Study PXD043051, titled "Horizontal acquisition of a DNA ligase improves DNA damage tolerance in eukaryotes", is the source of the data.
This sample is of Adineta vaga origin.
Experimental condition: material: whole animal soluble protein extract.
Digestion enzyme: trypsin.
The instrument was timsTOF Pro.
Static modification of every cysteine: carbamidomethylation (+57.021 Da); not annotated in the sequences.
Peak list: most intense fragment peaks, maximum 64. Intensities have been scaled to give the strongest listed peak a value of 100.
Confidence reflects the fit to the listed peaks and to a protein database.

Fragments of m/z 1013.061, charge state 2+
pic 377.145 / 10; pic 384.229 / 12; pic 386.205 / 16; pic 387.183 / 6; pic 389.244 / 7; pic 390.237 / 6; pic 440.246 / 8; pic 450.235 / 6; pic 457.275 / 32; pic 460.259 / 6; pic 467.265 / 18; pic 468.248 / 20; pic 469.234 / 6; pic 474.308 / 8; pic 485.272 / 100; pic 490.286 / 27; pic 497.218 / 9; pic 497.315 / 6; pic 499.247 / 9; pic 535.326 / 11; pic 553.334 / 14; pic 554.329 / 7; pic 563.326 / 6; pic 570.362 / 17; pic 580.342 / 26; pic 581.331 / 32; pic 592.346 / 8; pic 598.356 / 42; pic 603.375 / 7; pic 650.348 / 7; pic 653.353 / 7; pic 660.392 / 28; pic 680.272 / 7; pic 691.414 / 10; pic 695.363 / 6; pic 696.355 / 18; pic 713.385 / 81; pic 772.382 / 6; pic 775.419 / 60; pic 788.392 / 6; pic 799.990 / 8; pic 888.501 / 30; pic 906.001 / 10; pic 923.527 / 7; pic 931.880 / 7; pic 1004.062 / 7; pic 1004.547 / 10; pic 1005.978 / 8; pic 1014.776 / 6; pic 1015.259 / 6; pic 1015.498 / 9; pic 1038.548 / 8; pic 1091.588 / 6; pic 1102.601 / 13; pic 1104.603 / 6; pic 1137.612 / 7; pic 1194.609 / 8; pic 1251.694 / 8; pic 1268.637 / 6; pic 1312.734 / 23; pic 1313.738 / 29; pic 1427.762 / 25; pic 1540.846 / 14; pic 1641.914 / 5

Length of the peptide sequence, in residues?
The peptide has 19 residues.

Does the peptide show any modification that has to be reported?
Yes, it has deamidation on N13.

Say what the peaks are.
[(386.21, "b4"), (389.24, "y3"), (457.28, "a5"), (467.27, "b5-H2O"), (468.25, "b5-NH3"), (485.27, "b5"), (490.29, "y4"), (570.36, "a6"), (580.34, "b6-H2O"), (581.33, "b6-NH3"), (598.36, "b6"), (603.38, "y5"), (653.35, "int PLDVIN(deam)"), (660.39, "y6"), (695.36, "b7-H2O"), (696.36, "b7-NH3"), (713.39, "b7"), (775.42, "y7"), (888.50, "y8"), (906.00, "y17 2+"), (923.53, "b9"), (1004.06, "parent-H2O 2+"), (1004.55, "parent-NH3 2+"), (1038.55, "b10"), (1102.60, "y10"), (1137.61, "b11"), (1312.73, "y12"), (1313.74, "y12 isotope"), (1427.76, "y13"), (1540.85, "y14")]

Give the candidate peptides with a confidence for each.
TLGNVIDPLDVIN(deam)GITLEK (0.99)

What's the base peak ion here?
m/z 485.272 is due to b5, that is, the first 5 residues (TLGNV), charge 1+.

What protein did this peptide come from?
Valine--tRNA ligase, mitochondrial (EDS130_LOCUS12647, A0A814DTF5, Adineta ricciae), residues 691 to 709 (not unique: other genes encoding it, 2).

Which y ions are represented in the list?
y3, y4, y5, y6, y7, y8, y10, y12, y13, y14 and y17.

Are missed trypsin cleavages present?
No missed sites.